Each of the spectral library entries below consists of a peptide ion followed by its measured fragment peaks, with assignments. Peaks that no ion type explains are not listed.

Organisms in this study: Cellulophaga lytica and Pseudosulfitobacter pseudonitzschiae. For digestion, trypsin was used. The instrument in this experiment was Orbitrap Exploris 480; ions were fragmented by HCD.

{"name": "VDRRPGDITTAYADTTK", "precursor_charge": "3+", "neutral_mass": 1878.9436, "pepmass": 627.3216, "mzs": [129.102,130.086,136.076,147.113,230.148,248.161,264.154,349.208,390.189,398.707,464.231,535.275,556.292,591.814,621.320,673.349,698.326,700.360,708.867,766.379,769.364,779.376,807.896,816.902,858.408,867.428,870.412,1084.560], "intensities": [0.328,0.188,0.114,0.352,0.052,0.173,0.045,0.241,0.041,0.553,0.045,0.071,0.325,0.179,0.341,0.219,0.063,0.048,0.157,1.000,0.063,0.062,0.148,0.200,0.075,0.150,0.065,0.144], "assignment": ["y1-H2O","y1-NH3","imm Y","y1","y2-H2O","y2","b4 2+","y3","b7-NH3 2+","b7 2+","y4","y5","b10 2+","b11 2+","prec-H2O 3+","b12 2+","y6","b13-NH3 2+","b13 2+","b14 2+","y7","b7-NH3","b15-H2O 2+","b15 2+","b16-H2O 2+","b16 2+","y8","y10"]}
Chance of being right: 0.99

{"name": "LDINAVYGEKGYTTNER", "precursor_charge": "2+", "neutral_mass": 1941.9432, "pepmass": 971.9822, "mzs": [175.119,186.087,228.134,229.118,285.156,299.171,342.202,343.160,414.198,418.203,456.246,499.288,510.253,519.254,527.283,598.358,620.299,626.350,659.305,708.841,744.365,783.357,801.382,840.386,857.926,915.437,962.968,963.457,968.478,1097.522,1154.545,1317.608,1416.676,1487.719,1601.763], "intensities": [0.075,0.046,0.062,0.073,0.075,0.126,0.044,0.048,0.238,0.048,0.077,0.065,0.061,0.051,0.294,0.050,0.115,0.137,0.130,0.116,0.150,0.070,0.200,0.364,0.320,0.092,0.671,1.000,0.217,0.094,0.632,0.916,0.257,0.101,0.061], "assignment": ["y1","int NA","int IN","b2","int NAV","int INA","b3","int DIN","int DINA","y3","b4","a5","b5-NH3","y4","b5","a6","y5","b6","y11 2+","y12 2+","y13 2+","y6","y14 2+","y7","y15 2+","y16 2+","prec-H2O 2+","prec-NH3 2+","y8","y9","y10","y11","y12","y13","y14"]}
Chance of being right: 0.99

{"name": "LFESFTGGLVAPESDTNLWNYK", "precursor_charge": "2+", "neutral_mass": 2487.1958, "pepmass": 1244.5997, "mzs": [120.081,129.102,147.113,233.165,261.159,277.118,310.176,346.138,364.148,390.203,424.218,459.225,477.240,606.292,610.299,707.341,723.387,725.349,764.362,782.377,821.385,837.437,839.397,924.488,934.473,938.470,952.480,1033.543,1051.538,1053.500,1104.575,1122.578,1140.535,1348.619,1349.601,1366.629,1420.661,1437.668,1536.734,1649.796,1706.857,1763.880,1864.916], "intensities": [0.054,0.045,0.053,0.105,0.133,0.067,0.064,0.076,0.066,0.080,0.151,0.072,0.082,0.054,0.228,0.062,0.078,0.060,0.050,0.037,0.097,0.079,0.128,0.087,0.124,0.177,0.149,0.077,0.106,0.048,0.045,0.067,0.133,0.045,0.092,1.000,0.080,0.707,0.270,0.046,0.051,0.113,0.054], "assignment": ["imm F","y1-H2O","y1","a2","b2","int FE","y2","int FES-H2O","int FES","b3","y3","b4-H2O","b4","b5-H2O","y4","b6-H2O","y5","b6","b7-H2O","b7","b8-H2O","y6","b8","a9","b9-H2O","y7","b9","b10-H2O","b10","y8","b11-H2O","b11","y9","y11-H2O","y11-NH3","y11","y12-NH3","y12","y13","y14","y15","y16","y17"]}
Chance of being right: 0.90

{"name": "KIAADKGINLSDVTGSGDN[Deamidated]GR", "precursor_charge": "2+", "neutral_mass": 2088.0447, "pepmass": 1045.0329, "mzs": [175.119,232.141,499.287,627.385,663.266,684.405,764.318,795.898,797.492,863.386,888.926,911.531,924.440,978.425,980.979,1024.612,1036.032,1036.519,1065.445,1178.527,1226.666,1292.570,1325.756,1405.660,1462.681,1590.761,1705.817,1742.886,1857.926], "intensities": [0.184,0.761,0.315,0.301,0.108,0.083,0.125,0.095,0.186,0.269,0.080,0.081,0.344,0.069,0.170,0.112,1.000,0.794,0.183,0.105,0.147,0.260,0.078,0.065,0.320,0.193,0.066,0.158,0.198], "assignment": ["y1","y2","b5","b6","y7","b7","y8","y16 2+","b8","y9","y18 2+","b9","y19 2+","y10","y20 2+","b10","prec-H2O 2+","prec-NH3 2+","y11","y12","b12","y13","b13","y14","y15","y16","y17","b18","b19"]}
Chance of being right: 0.99